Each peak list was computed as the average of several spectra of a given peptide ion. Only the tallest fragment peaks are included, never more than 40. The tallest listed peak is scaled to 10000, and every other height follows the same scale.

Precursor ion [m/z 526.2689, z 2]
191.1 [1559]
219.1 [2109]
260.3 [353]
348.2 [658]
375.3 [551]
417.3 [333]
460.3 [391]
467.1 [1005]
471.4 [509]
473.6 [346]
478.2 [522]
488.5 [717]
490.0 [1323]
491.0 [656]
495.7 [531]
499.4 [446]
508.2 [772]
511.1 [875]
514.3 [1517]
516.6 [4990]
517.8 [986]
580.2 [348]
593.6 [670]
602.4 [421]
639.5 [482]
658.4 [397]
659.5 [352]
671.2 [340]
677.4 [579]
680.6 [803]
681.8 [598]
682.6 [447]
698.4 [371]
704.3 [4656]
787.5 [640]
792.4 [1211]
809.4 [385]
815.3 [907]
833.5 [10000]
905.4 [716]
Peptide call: AFETDLDIK [near certain, 99%]
Elemental formula: C47H74N10O17; Calculated mass: 1050.5233 Da; Share of listed intensity explained: 53%; Cleavages seen: 6 of 8; Order taken from the database: A1-F2, T4-D5
Marked peaks: {"a2": 191.1, "b2": 219.1, "y2": 260.3, "b3": 348.2, "y3": 375.3, "y7^2+": 417.3, "y4-17": 471.4, "y4": 488.5, "b6": 677.4, "y6": 704.3, "b7": 792.4, "y7": 833.5, "b8": 905.4}

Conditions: Species: Schizosaccharomyces pombe. Dissociation method: CID. Fragment masses are of low resolution, good to about 0.5 m/z.